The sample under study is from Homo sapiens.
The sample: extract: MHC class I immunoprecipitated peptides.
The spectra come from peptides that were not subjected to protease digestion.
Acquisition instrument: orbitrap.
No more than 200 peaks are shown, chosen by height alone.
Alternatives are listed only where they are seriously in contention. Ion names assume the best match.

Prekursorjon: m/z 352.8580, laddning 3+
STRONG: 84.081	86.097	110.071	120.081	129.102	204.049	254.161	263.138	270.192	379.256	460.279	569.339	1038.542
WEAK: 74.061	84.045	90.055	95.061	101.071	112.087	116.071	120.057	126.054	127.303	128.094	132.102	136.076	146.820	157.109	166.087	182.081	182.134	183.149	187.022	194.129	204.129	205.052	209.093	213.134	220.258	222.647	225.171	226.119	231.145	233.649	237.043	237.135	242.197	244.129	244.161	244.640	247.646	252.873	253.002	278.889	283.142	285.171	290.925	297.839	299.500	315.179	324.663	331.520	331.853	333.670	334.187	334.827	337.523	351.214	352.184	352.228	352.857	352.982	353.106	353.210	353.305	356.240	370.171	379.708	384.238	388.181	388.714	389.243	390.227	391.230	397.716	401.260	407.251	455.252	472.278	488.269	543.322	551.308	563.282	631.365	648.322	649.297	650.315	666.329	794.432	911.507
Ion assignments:
mz,ion
110.071,Imm-H
379.256,a3
120.081,Imm-F
84.081,Imm-K-17
86.097,Imm-L/I
263.138,y2
270.192,b2
204.129,b3^2+
242.197,a2
666.329,b6
407.251,b3
352.857,prec^3+
388.714,b7-18^2+
112.087,Imm-R-17
333.670,b6^2+
244.129,internal DK
397.716,b7^2+
389.243,b3-18
247.646,b4^2+
648.322,b6-18
166.087,y1
563.282,y5
390.227,b3-17
650.315,y6
324.663,b6-18^2+
794.432,b7
551.308,b5
388.181,internal SGDK
391.230,b3-17 isotope
Best match: RIHSGDKPF, 99%
Formula: C47H73N15O13
Mass error: +0.9 ppm
Share of listed intensity explained: 47%
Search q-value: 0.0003
Protein: Zinc finger protein 513 (ZNF513, Q8N8E2)
Residues: 436-444
Measured neutral mass: 1055.552 Da
Residues the ladder does not order: R1-I2